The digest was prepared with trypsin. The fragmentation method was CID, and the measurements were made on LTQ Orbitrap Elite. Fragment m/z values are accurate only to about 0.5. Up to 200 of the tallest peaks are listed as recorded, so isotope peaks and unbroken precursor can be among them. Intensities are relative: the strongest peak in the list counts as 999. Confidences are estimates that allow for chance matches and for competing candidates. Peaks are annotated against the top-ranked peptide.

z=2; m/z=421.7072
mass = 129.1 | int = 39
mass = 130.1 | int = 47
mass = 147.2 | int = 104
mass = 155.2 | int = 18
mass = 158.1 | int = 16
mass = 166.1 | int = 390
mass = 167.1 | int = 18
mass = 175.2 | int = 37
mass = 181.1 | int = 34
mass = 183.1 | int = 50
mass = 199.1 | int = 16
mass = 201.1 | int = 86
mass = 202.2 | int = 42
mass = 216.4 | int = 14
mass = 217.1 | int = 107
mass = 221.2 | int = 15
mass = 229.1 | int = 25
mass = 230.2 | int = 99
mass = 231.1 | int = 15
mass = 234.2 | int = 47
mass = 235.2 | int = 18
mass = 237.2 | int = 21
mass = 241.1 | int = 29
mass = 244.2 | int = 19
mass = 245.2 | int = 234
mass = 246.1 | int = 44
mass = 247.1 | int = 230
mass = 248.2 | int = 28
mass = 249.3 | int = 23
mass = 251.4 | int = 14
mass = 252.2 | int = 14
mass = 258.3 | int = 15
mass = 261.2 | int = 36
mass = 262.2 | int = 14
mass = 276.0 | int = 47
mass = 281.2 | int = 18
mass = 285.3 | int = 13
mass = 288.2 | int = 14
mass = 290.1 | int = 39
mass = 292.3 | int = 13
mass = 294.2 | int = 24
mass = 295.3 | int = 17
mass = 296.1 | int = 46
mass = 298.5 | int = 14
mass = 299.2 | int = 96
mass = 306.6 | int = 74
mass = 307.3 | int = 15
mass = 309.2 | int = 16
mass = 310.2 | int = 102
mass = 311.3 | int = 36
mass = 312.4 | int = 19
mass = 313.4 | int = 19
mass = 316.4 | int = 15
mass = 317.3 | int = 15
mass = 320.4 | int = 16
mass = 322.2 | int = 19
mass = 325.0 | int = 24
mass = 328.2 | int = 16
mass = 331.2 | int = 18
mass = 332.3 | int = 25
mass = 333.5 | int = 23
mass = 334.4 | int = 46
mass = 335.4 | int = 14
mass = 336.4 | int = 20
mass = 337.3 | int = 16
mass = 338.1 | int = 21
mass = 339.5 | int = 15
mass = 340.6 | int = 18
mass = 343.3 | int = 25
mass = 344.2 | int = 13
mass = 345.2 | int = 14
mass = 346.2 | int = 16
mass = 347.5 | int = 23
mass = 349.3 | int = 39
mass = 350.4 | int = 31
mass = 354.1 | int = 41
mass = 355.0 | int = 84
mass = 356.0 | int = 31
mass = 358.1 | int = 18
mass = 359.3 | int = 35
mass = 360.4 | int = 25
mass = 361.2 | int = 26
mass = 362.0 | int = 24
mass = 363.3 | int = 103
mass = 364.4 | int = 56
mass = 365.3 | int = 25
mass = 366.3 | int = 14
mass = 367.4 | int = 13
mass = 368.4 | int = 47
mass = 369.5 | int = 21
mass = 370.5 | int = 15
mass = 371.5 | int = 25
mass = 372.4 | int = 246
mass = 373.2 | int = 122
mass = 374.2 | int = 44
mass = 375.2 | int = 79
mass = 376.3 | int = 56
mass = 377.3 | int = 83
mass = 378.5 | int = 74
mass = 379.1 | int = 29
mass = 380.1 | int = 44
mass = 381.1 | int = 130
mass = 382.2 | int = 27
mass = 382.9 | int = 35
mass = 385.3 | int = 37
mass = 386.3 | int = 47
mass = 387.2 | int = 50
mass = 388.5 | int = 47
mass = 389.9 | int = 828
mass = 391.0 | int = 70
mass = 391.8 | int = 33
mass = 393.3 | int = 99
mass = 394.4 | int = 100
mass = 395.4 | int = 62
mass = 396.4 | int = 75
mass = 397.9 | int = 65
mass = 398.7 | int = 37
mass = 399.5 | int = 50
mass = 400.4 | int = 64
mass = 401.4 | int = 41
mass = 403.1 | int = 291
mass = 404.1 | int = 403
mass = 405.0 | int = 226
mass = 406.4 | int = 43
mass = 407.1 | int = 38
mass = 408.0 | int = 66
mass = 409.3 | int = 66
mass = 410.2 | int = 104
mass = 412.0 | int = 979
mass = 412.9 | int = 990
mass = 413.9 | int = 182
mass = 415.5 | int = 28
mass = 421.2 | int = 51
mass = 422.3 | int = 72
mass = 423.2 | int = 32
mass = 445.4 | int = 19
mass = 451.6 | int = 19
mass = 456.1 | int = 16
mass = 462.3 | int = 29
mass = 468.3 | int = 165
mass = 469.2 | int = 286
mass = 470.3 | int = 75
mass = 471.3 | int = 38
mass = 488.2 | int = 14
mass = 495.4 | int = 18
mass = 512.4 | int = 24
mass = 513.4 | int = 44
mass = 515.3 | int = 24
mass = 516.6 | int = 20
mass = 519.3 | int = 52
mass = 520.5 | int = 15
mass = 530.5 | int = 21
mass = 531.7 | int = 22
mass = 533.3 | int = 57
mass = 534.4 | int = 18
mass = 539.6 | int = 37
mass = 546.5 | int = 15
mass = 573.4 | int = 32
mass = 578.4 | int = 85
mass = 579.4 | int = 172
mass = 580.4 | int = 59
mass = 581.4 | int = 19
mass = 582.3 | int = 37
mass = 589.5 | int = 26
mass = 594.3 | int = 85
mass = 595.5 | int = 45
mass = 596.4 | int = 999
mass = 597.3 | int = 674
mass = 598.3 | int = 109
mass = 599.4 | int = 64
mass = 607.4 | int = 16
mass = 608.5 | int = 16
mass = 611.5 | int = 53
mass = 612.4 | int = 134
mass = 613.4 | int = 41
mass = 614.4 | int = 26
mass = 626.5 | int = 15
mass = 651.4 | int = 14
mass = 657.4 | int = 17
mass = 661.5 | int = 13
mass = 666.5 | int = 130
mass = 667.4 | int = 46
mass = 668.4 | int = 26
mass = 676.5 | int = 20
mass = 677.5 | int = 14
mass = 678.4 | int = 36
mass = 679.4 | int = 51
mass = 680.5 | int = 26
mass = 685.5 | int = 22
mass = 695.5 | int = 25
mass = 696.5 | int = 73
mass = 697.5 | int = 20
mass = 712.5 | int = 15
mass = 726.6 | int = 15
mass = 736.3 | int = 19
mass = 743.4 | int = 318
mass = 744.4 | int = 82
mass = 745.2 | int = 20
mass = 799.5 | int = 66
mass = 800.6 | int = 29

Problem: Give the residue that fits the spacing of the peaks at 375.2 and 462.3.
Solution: The match is serine (S): gap 87.1, residue mass 87.0.

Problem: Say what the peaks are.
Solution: y1 +K 147.2; y2 +Y 310.2; y3 +A 381.1; y4 +S 468.3; y5 +Q 596.4; y6 +M[+15.9949] 743.4; y6++ 372.4; b2 +VM[+15.9949] 247.1; b3 +Q 375.2; b4 +S 462.3; b5 +A 533.3; b2-H2O 229.1; y3-H2O or y6-H2O++ 363.3; parent-H2O++ 412.9; y3 iso1 382.2; b5 iso1 534.4; y6 iso1 744.4

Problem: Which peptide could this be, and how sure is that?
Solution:
1. VM[+15.9949]QSAYK [99%]

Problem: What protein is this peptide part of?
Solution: Multidrug efflux pump (swrC, A0AAX3GXZ7), residues 296 to 302 (not unique: other genes encoding it, 2).